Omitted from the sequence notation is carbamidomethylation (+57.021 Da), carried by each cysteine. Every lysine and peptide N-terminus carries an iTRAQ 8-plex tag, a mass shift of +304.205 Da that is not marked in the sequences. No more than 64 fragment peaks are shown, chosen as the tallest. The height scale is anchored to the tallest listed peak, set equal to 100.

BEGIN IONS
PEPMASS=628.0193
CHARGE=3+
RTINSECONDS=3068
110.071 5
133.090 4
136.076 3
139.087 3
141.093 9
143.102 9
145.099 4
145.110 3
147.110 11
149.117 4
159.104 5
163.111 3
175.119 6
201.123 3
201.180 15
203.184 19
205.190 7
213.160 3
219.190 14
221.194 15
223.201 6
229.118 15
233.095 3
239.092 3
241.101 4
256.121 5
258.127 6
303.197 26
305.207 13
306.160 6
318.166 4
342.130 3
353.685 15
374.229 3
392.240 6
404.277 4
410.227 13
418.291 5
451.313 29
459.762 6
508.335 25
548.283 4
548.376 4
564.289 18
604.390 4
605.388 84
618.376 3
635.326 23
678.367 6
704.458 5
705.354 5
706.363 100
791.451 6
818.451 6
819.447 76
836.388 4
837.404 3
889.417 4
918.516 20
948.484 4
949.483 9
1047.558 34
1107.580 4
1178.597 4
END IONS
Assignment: SGDAAIVEMVPGK (high, 99%)
Calculated monoisotopic mass: 1881.0491 Da; Cleavages seen: 11 of 12; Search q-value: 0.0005; Neutral mass: 1881.036 Da; Order not fixed by the main ion series: G2-D3
Fragment annotation: b5 (706.363), y3 (605.388), b6 (819.447), b8 (1047.558), y1 (451.313), y3^2+ (303.197), y2 (508.335), b4 (635.326), b7 (918.516), b3 (564.289), VE internal (229.118), a5 (678.367), a6 (791.451), b1 (392.240), y4 (704.458), b9 (1178.597), IV internal (213.160), VE-28 internal (201.123)

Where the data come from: This one is from Sus scrofa domesticus. Weaned piglets were fed a control diet (1.31% lysine), a lysine-deficient diet (0.83%), or a lysine-deficient diet followed by rescue with the control level, to test whether satellite cells and the mTORC1 pathway mediate lysine-driven muscle growth. Longissimus dorsi muscle from day 28 was analysed by 8-plex iTRAQ proteomics, with the three diet groups multiplexed in each run. The enzyme used for digestion was trypsin. Precursors were fragmented using HCD; instrument: Orbitrap Fusion.